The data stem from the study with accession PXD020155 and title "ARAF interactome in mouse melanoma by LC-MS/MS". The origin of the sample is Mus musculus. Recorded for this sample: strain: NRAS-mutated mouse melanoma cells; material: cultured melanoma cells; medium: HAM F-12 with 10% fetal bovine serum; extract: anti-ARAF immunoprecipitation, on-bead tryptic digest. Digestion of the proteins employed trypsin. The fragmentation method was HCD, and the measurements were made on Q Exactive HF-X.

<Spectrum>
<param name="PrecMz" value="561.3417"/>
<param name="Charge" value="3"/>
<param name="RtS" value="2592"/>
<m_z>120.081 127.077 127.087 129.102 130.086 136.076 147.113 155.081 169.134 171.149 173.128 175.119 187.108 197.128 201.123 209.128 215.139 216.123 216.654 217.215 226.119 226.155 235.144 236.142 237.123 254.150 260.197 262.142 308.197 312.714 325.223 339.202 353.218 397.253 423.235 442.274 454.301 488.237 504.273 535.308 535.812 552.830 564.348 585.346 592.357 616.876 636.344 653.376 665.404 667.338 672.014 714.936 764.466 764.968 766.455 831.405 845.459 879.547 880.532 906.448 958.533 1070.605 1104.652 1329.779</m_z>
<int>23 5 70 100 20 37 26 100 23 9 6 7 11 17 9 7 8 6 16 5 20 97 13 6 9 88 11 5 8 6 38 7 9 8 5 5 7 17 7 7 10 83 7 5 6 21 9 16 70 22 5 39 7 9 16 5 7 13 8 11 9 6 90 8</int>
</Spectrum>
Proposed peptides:
1. GPVVPKPQLLQQHIK - 99%
Mods: none
Calculated monoisotopic mass: 1681.0039 Da
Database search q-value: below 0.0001
Protein match: Selenocysteine insertion sequence-binding protein 2-like (Secisbp2l, Q6A098)
Location: 171-185
Precursor neutral mass: 1681.003 Da
Residues whose order the peaks leave open: G1-P2, P7-Q8
Assignments: y1 (147.113), y2 (260.197), y3 (397.253), y5 (653.376), y6 (766.455), y7 (879.547), y9 (1104.652), y9(2+) (552.830), y10(2+) (616.876), y11(2+) (665.404), y12(2+) (714.936), y13(2+) (764.466), b2 (155.081), b3 (254.150), b4 (353.218), y1-H2O (129.102), y1-NH3 (130.086), y5-NH3 (636.344), b3-H2O (236.142), a2 (127.087), a3 (226.155), a4 (325.223), internal PV-CO (169.134), internal PV (197.128), internal PQ (226.119), internal PQL (339.202), internal PKPQL (564.348), y13(2+) iso1 (764.968)